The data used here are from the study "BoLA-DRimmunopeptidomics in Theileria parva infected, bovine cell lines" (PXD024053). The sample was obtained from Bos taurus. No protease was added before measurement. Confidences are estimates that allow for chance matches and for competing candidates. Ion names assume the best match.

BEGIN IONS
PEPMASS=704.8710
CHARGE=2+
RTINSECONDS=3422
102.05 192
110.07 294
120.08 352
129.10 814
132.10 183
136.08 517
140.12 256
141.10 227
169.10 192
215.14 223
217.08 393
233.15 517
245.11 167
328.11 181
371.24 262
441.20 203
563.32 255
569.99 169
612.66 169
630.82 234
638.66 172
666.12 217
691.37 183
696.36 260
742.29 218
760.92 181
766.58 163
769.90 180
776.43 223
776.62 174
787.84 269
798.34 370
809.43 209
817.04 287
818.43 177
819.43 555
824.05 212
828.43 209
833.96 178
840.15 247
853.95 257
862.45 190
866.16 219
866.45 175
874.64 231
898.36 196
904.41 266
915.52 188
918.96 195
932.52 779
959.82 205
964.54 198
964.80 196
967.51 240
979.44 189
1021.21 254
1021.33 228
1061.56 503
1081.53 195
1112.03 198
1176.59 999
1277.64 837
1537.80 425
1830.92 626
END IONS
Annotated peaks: 132.10 = y1, 233.15 = y2, 563.32 = b5, 691.37 = b6, 819.43 = b7, 932.52 = b8, 1061.56 = b9, 1176.59 = b10, 1277.64 = b11, 215.14 = y2-H2O, 169.10 = b2-NH3, 102.05 = imm. E, 136.08 = imm. Y
ID: GKLTYQQIEDTL (99%)
Modified residues: none
Error: +2.0 ppm
Bonds covered: 7 of 11
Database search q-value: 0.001
Taxon: Bos taurus